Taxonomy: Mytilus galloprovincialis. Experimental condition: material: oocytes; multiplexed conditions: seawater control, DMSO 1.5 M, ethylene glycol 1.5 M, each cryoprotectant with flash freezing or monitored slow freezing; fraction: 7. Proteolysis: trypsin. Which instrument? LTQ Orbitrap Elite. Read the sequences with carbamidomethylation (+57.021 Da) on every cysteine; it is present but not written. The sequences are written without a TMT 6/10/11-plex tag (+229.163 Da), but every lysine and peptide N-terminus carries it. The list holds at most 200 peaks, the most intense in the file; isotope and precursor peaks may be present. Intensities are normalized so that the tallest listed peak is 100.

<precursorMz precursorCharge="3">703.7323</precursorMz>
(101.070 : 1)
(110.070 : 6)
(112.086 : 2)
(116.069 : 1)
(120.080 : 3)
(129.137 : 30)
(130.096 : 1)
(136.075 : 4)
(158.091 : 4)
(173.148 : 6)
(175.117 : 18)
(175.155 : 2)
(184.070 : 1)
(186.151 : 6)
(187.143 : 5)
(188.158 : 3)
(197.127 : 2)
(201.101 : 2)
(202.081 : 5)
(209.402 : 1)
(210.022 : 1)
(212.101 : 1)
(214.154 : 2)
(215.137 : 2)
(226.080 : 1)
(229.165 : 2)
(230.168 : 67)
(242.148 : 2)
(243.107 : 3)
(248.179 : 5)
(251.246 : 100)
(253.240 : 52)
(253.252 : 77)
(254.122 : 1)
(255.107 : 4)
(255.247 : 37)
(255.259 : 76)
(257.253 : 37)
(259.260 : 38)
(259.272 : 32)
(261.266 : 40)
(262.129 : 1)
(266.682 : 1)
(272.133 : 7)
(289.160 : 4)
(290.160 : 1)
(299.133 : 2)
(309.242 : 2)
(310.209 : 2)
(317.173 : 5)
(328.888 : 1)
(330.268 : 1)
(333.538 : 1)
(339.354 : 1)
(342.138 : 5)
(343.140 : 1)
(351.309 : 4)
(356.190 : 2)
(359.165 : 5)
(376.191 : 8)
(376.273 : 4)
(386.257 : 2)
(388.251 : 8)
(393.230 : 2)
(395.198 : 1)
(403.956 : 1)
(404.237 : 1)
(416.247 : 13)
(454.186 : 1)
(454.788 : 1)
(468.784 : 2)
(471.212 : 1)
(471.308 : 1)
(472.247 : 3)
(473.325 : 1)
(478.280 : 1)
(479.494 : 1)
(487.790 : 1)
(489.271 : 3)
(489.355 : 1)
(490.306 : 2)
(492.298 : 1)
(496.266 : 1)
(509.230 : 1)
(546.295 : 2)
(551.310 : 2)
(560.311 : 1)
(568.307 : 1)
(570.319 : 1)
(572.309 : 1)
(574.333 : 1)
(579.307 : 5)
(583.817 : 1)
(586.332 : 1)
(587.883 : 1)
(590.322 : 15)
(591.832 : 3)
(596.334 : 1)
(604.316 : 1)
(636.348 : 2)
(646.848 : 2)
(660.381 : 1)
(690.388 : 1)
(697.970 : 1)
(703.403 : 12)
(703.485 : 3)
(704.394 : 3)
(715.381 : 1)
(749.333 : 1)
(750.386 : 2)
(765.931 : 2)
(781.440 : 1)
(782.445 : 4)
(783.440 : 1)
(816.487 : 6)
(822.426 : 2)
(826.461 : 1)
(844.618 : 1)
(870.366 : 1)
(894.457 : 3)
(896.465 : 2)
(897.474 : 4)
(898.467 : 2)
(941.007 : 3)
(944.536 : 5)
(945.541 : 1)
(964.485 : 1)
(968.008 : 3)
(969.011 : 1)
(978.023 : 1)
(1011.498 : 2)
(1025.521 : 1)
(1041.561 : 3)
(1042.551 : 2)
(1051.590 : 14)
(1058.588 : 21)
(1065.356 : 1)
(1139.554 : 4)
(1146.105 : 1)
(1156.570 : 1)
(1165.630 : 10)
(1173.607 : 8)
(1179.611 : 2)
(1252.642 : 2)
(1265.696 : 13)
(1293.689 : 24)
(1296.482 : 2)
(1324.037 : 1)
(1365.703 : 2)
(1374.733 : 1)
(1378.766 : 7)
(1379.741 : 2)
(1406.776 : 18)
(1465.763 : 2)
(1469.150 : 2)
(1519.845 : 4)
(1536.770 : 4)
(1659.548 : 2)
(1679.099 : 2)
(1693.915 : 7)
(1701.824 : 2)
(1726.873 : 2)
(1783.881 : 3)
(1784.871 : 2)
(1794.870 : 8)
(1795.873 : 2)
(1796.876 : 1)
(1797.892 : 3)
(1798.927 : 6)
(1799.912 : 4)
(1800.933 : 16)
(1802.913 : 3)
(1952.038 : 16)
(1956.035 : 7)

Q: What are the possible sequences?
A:
  WYKDNQLITISNR [0.90]

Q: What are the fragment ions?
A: y1 +R = 175.117, y2 +N = 289.160, y3 +S = 376.191, y4 +I = 489.271, y5 +T = 590.322, y7 +LI = 816.487, y8 +Q = 944.536, y9 +N = 1058.588, y10 +D = 1173.607, y11(2+) +K = 765.931, y12 +Y = 1693.915, b1 +W = 416.247, b2 +Y = 579.307, b3(2+) +K = 468.784, b4 +D = 1051.590, b5 +N = 1165.630, b6 +Q = 1293.689, b7 +L = 1406.776, b8 +I = 1519.845, y1-NH3 = 158.091, y2-NH3 = 272.133, y3-NH3 = 359.165, y4-NH3 = 472.247, y5-H2O = 572.309, y9-NH3 = 1041.561, a1 = 388.251, a2 = 551.310, a6 = 1265.696, int. NQL = 356.190, int. DNQL = 471.212, int. YKD = 636.348, imm. Q = 101.070, imm. R-NH3 = 112.086, imm. Y = 136.075, whole tag = 230.168, reporter = 129.137, y2+i = 290.160, y8+i = 945.541

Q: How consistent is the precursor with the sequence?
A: Calculated m/z: 703.7334; error: -1.6 ppm.